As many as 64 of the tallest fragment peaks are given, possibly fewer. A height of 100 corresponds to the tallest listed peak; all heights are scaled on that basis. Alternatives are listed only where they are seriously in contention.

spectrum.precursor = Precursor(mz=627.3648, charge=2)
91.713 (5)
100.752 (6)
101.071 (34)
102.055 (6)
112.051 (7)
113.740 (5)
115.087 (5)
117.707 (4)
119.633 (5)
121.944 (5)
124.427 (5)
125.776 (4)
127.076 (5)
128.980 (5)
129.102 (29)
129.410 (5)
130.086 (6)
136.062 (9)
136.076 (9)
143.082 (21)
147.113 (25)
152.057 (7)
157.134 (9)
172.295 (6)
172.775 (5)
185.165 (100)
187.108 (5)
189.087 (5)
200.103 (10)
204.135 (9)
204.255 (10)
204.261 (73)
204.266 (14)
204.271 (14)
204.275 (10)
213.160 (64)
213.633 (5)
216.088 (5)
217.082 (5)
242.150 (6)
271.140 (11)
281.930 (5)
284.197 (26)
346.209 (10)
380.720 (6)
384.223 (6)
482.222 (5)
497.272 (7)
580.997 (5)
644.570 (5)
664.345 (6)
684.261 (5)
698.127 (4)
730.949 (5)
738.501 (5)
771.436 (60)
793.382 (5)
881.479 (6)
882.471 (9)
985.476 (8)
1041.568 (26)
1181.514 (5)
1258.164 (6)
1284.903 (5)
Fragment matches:
m/z 101.071: imm. Q
m/z 115.087: internal AA-CO
m/z 129.102: y1-H2O
m/z 130.086: y1-NH3
m/z 143.082: internal AA
m/z 147.113: y1
m/z 185.165: a2
m/z 200.103: internal AQ
m/z 213.160: b2
m/z 242.150: internal VAA
m/z 271.140: internal AAQ
m/z 284.197: b3
m/z 346.209: y3
m/z 497.272: internal PTQVA
m/z 771.436: y7
m/z 881.479: y8-H2O
m/z 882.471: y8-NH3
m/z 1041.568: y10
Best match: IVAAQPTQVAQK (0.90)
Theoretical neutral mass: 1252.7139 Da; Mass error: +0.9 ppm; Share of listed intensity explained: 56%; Precursor neutral mass: 1252.715 Da

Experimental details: The digestion used trypsin. The peptides were measured on Q Exactive.